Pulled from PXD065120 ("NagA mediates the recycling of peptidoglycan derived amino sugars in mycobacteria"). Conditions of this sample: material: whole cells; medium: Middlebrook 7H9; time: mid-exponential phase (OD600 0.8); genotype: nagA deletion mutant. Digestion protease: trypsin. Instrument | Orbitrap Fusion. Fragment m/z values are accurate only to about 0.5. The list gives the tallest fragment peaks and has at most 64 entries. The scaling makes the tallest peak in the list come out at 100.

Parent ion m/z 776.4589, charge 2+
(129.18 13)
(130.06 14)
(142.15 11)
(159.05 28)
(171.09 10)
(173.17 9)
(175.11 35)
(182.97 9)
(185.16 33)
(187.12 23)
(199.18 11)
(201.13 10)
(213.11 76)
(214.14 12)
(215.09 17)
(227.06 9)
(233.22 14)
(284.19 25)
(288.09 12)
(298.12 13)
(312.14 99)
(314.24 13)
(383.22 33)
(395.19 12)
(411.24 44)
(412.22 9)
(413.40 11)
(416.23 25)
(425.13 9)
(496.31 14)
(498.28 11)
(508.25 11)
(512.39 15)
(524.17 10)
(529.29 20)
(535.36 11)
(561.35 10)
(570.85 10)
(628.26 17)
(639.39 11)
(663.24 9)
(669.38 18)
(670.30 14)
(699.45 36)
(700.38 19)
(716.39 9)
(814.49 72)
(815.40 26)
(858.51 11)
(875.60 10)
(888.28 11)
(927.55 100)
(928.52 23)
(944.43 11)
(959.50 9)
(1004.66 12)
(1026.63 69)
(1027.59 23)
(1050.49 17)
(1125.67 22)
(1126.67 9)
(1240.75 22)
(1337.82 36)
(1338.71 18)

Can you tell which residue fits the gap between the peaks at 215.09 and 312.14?
A difference of 97.05 is observed; it matches proline (P), residue mass 97.05.

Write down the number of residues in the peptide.
The peptide is 15 residues long.

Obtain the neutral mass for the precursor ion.
Mass (neutral) 1550.903 Da, computed as (m/z − 1.00728) × 2.

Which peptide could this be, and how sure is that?
ITPDVVIDAVLAAVR - almost certain, 99%

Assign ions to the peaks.
  175.11 y1
  416.23 y4
  529.29 y5
  628.26 y6
  699.45 y7
  814.49 y8
  927.55 y9
  1026.63 y10
  1125.67 y11
  1240.75 y12
  1337.82 y13
  669.38 y13 2+
  215.09 b2
  312.14 b3
  508.25 b5-H2O
  187.12 a2
  284.19 a3
  498.28 a5
  700.38 y7 M+1
  815.40 y8 M+1
  928.52 y9 M+1
  1027.59 y10 M+1
  1126.67 y11 M+1
  1338.71 y13 M+1

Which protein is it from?
ATPase associated with various cellular activities AAA_3 (MSMEI_6434, I7FNM9), residues 328 to 342.

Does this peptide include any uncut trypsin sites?
None present.

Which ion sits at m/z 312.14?
That's b3 at m/z 312.14, in other words the first 3 residues (ITP), charge 1+.

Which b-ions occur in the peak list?
b2 and b3.